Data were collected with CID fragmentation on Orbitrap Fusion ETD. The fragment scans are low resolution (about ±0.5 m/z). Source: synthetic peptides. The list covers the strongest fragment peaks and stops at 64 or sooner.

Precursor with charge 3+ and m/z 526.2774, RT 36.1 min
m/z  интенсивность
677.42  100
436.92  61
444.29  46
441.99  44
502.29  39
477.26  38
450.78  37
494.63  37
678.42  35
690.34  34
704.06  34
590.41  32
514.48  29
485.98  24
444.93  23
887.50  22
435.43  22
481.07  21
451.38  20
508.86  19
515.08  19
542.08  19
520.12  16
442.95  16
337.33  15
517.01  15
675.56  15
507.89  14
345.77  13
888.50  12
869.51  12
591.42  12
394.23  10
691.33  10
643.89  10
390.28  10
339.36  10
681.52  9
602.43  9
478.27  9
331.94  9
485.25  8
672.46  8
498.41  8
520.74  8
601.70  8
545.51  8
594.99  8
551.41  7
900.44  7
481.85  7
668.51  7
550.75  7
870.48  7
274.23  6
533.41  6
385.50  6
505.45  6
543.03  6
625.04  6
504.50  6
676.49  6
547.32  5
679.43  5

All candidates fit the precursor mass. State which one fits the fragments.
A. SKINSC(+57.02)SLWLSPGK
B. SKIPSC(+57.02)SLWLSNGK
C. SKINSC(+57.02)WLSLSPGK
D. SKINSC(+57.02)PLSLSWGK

The peptide is SKINSC(+57.02)PLSLSWGK (D).

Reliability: firm, 99%
Matched peaks:
y6^2+ 339.36
b6^2+ 345.77
y3 390.28
b7^2+ 394.23
y8-18^2+ 435.43
b8-18^2+ 441.99
y8^2+ 444.29
b8^2+ 450.78
y4 477.26
y4 isotope 478.27
b9-18^2+ 485.25
b9^2+ 494.63
b10^2+ 550.75
y5 590.41
y5 isotope 591.42
y11^2+ 625.04
y6 677.42
y6 isotope 678.42
y12^2+ 681.52
b6 690.34
b6 isotope 691.33
y8-18 869.51
y8 887.50
y8 isotope 888.50
b8 900.44